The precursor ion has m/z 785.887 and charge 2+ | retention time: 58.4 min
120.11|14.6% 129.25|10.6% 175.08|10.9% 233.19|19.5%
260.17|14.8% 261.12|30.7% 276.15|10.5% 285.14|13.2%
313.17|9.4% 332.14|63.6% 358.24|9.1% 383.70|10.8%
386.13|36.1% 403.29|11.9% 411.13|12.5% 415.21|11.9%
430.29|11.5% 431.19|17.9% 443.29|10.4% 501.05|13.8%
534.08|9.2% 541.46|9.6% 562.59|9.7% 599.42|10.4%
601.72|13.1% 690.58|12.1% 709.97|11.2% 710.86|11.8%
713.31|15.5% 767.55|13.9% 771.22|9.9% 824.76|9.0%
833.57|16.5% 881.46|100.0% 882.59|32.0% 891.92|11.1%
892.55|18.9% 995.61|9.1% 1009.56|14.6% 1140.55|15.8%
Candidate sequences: {"FLAVMQPAPDDPNR": "secure"}
Formula: C69H107N19O21S
Theoretical neutral mass: 1569.7610 Da
Backbone bonds with an ion: 9 of 13
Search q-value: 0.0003
Neutral mass: 1569.759 Da
Annotation:
120.11|14.6%(?) 129.25|10.6%(?) 175.08|10.9%(y1) 233.19|19.5%(a2)
260.17|14.8%(?) 261.12|30.7%(b2) 276.15|10.5%(?) 285.14|13.2%(?)
313.17|9.4%(?) 332.14|63.6%(b3) 358.24|9.1%(?) 383.70|10.8%(?)
386.13|36.1%(y3) 403.29|11.9%(a4) 411.13|12.5%(?) 415.21|11.9%(?)
430.29|11.5%(?) 431.19|17.9%(b4) 443.29|10.4%(?) 501.05|13.8%(y4)
534.08|9.2%(?) 541.46|9.6%(?) 562.59|9.7%(?) 599.42|10.4%(?)
601.72|13.1%(?) 690.58|12.1%(b6) 709.97|11.2%(?) 710.86|11.8%(?)
713.31|15.5%(y6) 767.55|13.9%(?) 771.22|9.9%(?) 824.76|9.0%(?)
833.57|16.5%(?) 881.46|100.0%(y8) 882.59|32.0%(y8 M+1) 891.92|11.1%(?)
892.55|18.9%(?) 995.61|9.1%(?) 1009.56|14.6%(y9) 1140.55|15.8%(y10)

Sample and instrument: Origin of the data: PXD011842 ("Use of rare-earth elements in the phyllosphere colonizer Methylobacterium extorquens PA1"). The sample is from Methylorubrum extorquens PA1. Sample details: strain: PA1; material: bacterial cells. Proteins were digested with trypsin. MS/MS on Orbitrap Fusion, fragmentation by HCD. MS2 resolution: low (0.5 m/z tolerance).